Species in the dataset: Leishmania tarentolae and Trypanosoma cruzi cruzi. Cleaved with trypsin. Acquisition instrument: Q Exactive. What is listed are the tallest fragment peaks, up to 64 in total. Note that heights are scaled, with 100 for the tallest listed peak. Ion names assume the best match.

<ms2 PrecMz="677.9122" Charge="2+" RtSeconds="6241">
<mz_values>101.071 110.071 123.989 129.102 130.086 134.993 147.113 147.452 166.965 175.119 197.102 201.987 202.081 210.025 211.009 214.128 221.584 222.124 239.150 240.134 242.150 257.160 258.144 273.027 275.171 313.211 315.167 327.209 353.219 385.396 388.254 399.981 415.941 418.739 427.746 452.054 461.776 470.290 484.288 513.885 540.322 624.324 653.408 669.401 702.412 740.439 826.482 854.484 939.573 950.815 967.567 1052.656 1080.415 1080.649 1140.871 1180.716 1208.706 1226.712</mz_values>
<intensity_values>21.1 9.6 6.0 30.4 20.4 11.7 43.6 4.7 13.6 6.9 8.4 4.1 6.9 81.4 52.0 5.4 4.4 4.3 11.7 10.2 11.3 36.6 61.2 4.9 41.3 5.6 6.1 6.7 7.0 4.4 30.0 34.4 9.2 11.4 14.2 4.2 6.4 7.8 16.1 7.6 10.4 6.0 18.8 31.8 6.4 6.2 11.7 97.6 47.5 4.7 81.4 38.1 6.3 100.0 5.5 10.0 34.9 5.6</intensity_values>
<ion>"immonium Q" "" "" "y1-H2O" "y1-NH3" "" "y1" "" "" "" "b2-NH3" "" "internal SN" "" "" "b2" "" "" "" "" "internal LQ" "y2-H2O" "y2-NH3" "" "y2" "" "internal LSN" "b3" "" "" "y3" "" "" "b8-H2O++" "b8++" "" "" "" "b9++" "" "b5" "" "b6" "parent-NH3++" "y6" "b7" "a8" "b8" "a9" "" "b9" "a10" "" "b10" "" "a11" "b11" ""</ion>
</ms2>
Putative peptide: GRLNVLSNILQK (near certain)
Mods: none | Molecular formula: C59H107N19O17 | Calculated monoisotopic mass: 1353.8092 Da | Precursor mass error: +0.5 ppm | Explained intensity: 72% | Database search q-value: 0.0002 | Order taken from the database: G1-R2, N4-V5